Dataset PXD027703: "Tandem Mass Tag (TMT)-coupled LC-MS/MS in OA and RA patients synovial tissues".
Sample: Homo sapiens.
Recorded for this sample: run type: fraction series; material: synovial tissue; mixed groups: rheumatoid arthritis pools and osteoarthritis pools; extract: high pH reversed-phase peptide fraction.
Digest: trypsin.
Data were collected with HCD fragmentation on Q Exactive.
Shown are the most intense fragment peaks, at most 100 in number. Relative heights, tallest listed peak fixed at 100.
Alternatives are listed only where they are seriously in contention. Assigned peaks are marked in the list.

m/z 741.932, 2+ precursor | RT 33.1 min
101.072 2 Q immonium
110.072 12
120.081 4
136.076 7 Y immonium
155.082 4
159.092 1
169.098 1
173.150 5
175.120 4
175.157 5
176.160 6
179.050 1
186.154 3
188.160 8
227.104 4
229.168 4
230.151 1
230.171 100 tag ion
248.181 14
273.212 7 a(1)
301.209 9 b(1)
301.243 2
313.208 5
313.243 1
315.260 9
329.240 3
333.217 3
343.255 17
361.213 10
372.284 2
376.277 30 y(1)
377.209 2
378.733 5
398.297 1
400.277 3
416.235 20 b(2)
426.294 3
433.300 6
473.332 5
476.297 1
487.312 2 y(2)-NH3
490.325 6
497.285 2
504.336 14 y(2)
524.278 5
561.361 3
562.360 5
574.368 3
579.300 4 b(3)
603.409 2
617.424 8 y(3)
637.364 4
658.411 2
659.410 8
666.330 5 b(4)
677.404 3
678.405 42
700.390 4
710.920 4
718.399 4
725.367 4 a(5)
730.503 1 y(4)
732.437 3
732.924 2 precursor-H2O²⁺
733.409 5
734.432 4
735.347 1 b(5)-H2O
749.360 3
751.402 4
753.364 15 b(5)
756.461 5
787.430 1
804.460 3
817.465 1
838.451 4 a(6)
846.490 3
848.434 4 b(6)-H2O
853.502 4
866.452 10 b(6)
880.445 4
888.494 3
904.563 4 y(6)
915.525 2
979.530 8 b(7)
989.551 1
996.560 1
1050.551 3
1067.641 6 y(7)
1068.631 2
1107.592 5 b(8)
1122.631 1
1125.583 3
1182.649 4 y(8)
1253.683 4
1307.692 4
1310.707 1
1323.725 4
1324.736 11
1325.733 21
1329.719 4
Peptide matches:
1. (tmt)-ADYSSILQK(tmt) (prob. 0.99)
Elemental formula: C61[13C]8H113N13[15N]2O20
Theoretical neutral mass: 1481.8495 Da
Matched intensity: 43%
Source protein: Formin-binding protein 1 (FNBP1, Q96RU3)
Residues: 188-196
Stretches of unproven order: none